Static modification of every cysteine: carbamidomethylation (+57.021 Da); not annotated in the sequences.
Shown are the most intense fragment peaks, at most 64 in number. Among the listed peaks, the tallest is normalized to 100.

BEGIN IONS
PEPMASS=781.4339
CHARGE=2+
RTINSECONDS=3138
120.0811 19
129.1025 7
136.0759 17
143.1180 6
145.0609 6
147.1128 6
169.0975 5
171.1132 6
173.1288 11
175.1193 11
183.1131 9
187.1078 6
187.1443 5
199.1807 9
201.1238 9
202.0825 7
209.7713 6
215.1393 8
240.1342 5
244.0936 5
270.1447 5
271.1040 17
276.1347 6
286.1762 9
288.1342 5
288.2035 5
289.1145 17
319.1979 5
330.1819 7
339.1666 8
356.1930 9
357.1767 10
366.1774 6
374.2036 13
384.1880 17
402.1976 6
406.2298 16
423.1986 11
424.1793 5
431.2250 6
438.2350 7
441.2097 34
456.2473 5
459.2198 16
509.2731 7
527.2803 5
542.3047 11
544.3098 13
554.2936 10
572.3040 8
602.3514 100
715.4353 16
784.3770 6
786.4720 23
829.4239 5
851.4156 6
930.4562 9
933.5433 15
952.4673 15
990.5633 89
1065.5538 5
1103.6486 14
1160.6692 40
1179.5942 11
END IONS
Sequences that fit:
#1 SGGSLGIGFAIPVSTAK	0.99
Mods: none; Elemental formula: C70H116N18O22; Monoisotopic mass: 1560.8512 Da; Precursor error: +1.3 ppm; Explained intensity: 70%; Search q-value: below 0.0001; Species: Cupriavidus necator; Neutral mass: 1560.853 Da
Interpreted peaks:
* 147.1128 = y1
* 319.1979 = y3
* 406.2298 = y4
* 602.3514 = y6
* 715.4353 = y7
* 786.4720 = y8
* 933.5433 = y9
* 990.5633 = y10
* 1103.6486 = y11
* 1160.6692 = y12
* 145.0609 = b2
* 202.0825 = b3
* 289.1145 = b4
* 402.1976 = b5
* 459.2198 = b6
* 572.3040 = b7
* 129.1025 = y1-H2O
* 201.1238 = y2-NH3
* 271.1040 = b4-H2O
* 384.1880 = b5-H2O
* 441.2097 = b6-H2O
* 554.2936 = b7-H2O
* 829.4239 = b10-H2O
* 374.2036 = a5
* 431.2250 = a6
* 544.3098 = a7
* 143.1180 = internal LG-CO
* 169.0975 = internal VS-H2O
* 171.1132 = internal LG
* 187.1078 = internal VS
* 276.1347 = internal GFA
* 456.2473 = internal PVSTA
* 120.0811 = Imm-F

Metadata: The sample under study is from Cupriavidus necator H16. Recorded for this sample: strain: H16 (DSM 428); genome: GCA_000009285.2; material: whole cells; setting: chemostat steady state; medium: minimal medium, ammonium limitation (fructose carbon source); dilution rate: 0.25 per hour. Protease: trypsin. Data were collected with HCD fragmentation on Q Exactive HF.